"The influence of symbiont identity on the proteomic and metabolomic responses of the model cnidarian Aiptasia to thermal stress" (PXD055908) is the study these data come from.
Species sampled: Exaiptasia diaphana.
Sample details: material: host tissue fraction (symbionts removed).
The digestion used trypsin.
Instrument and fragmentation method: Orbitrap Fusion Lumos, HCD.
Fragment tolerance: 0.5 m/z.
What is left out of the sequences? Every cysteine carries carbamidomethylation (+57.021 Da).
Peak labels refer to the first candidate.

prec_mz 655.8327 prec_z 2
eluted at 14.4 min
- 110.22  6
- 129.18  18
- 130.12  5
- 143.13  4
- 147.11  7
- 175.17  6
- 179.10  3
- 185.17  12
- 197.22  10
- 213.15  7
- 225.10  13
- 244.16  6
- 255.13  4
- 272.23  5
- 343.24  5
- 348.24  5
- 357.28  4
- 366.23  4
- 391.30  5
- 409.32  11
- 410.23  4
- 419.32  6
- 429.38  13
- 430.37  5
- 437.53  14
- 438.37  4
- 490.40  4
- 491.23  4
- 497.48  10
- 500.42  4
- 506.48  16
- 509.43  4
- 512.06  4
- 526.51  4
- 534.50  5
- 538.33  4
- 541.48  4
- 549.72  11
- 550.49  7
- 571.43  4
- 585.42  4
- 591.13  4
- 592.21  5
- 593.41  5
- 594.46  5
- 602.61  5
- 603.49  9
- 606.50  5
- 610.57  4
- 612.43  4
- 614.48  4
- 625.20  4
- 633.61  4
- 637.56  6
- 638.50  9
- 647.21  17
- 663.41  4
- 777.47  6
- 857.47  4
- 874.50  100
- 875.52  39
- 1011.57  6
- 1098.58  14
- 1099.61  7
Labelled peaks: [(175.17, "y1"), (500.42, "y4"), (663.41, "y5"), (777.47, "y6"), (874.50, "y7"), (506.48, "y8^2"), (1098.58, "y9"), (549.72, "y9^2"), (606.50, "y10^2"), (213.15, "b2"), (534.50, "b5"), (255.13, "y2-NH3"), (857.47, "y7-NH3"), (419.32, "b4-H2O"), (185.17, "a2"), (409.32, "a4"), (647.21, "p-H2O^2"), (110.22, "immonium H"), (875.52, "y7 iso1"), (1099.61, "y9 iso1")]
Proposed sequence: VISHPNYNNPR - 0.99
Calculated mass: 1309.6527 Da | Precursor error: -1.4 ppm | Share of listed intensity explained: 52% | Bond coverage: 8 of 10 | Order not fixed by the main ion series: N8-P10